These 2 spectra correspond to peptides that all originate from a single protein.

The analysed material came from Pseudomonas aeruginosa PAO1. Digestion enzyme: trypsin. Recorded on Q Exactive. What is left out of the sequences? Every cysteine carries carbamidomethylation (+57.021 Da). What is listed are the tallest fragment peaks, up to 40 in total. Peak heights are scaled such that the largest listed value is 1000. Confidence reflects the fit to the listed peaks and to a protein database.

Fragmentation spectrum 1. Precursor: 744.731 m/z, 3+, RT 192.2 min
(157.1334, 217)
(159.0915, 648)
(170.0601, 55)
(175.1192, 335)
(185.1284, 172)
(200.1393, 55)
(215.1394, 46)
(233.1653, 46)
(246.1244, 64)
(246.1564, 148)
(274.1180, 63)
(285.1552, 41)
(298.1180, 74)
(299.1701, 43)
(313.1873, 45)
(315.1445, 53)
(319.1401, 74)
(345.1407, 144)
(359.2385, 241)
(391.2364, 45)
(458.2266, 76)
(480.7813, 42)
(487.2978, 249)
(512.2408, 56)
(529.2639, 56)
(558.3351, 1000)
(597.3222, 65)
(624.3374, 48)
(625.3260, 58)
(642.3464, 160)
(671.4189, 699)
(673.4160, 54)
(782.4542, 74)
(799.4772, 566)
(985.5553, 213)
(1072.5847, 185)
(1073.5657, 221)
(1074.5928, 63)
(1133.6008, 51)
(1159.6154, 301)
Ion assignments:
m/z 157.1334: a2
m/z 159.0915: Imm-W
m/z 175.1192: y1
m/z 185.1284: b2
m/z 215.1394: int. LT
m/z 246.1244: int. SW-CO
m/z 246.1564: y2
m/z 274.1180: int. SW
m/z 285.1552: int. GNL
m/z 313.1873: int. QIA
m/z 315.1445: int. WQ
m/z 319.1401: int. FGN
m/z 345.1407: int. TEN
m/z 359.2385: y3
m/z 458.2266: int. LTEN
m/z 487.2978: y4
m/z 512.2408: b5-NH3
m/z 529.2639: b5
m/z 558.3351: y5
m/z 624.3374: b6-H2O
m/z 625.3260: b6-NH3
m/z 642.3464: b6
m/z 671.4189: y6
m/z 782.4542: y7-NH3
m/z 799.4772: y7
m/z 985.5553: y8
m/z 1072.5847: y9
m/z 1073.5657: b10
m/z 1159.6154: y10
Assignment: ALTENIFGNLSSWQIAQLAR 0.99

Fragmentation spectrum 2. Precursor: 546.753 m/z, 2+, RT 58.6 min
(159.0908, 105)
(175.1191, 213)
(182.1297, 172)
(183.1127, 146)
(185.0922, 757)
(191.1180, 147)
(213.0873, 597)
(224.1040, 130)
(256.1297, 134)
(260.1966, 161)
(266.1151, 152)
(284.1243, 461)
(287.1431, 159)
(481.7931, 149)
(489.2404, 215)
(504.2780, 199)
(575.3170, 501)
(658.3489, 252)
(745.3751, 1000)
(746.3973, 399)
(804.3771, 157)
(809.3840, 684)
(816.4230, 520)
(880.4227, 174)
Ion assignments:
m/z 175.1191: y1
m/z 185.0922: a2
m/z 213.0873: b2
m/z 256.1297: a3
m/z 266.1151: b3-H2O
m/z 284.1243: b3
m/z 489.2404: y9 2+
m/z 504.2780: y4
m/z 575.3170: y5
m/z 658.3489: y6-CH4SO
m/z 809.3840: y7
m/z 816.4230: y8-CH4SO
m/z 880.4227: y8
Assignment: DPASM[+15.9949]AESIR 0.99

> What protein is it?
Acetyl-coenzyme A carboxylase carboxyl transferase subunit alpha (accA, Q9HXZ2).

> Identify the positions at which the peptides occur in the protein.
ALTENIFGNLSSWQIAQLAR (46-65), DPASMAESIR (275-284).

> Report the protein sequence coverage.
30 of 316 amino acid residues (9%).